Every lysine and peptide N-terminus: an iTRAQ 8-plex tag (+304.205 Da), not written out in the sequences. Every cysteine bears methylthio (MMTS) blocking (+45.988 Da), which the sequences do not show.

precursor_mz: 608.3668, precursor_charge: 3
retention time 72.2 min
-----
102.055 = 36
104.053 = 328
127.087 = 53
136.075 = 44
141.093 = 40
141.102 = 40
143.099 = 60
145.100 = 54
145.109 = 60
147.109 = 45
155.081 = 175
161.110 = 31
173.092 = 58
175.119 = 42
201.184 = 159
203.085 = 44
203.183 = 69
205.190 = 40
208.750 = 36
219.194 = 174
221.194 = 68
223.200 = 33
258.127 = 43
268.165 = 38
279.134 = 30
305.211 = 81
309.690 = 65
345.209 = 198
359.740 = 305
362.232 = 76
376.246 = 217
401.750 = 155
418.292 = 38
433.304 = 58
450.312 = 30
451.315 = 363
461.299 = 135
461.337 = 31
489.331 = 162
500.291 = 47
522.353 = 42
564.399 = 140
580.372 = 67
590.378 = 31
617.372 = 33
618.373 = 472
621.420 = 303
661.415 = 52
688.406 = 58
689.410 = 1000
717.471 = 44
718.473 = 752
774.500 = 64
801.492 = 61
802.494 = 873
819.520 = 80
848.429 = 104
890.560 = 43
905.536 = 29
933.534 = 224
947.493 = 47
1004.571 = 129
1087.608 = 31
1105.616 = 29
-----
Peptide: ALEALMATPGLK
Posterior probability: 99%
Mods: only the fixed ones
Chemical formula: C68[13C]14H143N19[15N]2O22S
Calculated mass: 1822.0848 Da
Precursor error: -3.4 ppm
Neutral mass: 1822.079 Da
Matched peaks: 102.055 is imm(E); 104.053 is imm(M); 127.087 is int(PG-CO); 155.081 is int(PG); 173.092 is int(AT); 203.085 is int(MA); 268.165 is int(PGL); 305.211 is cleaved tag; 359.740 is y4++; 376.246 is b1; 401.750 is y5-NH3++; 433.304 is y1-H2O; 451.315 is y1; 461.337 is a2; 489.331 is b2; 564.399 is y2; 590.378 is a3; 618.373 is b3; 621.420 is y3; 661.415 is a4; 689.410 is b4; 718.473 is y4; 774.500 is a5; 802.494 is b5; 819.520 is y5; 890.560 is y6; 905.536 is a6; 933.534 is b6; 1004.571 is b7; 1087.608 is b8-H2O; 1105.616 is b8

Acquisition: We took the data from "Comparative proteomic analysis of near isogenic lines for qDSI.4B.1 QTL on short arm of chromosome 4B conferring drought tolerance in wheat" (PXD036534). The biological material was derived from Triticum aestivum. Recorded for this sample: strain: near-isogenic line pair qDSI.4B.1-8; material: flag leaf; time: 7 days after anthesis; fraction: 8. Protein cleavage by trypsin. Mass spectrometer used: Q Exactive HF.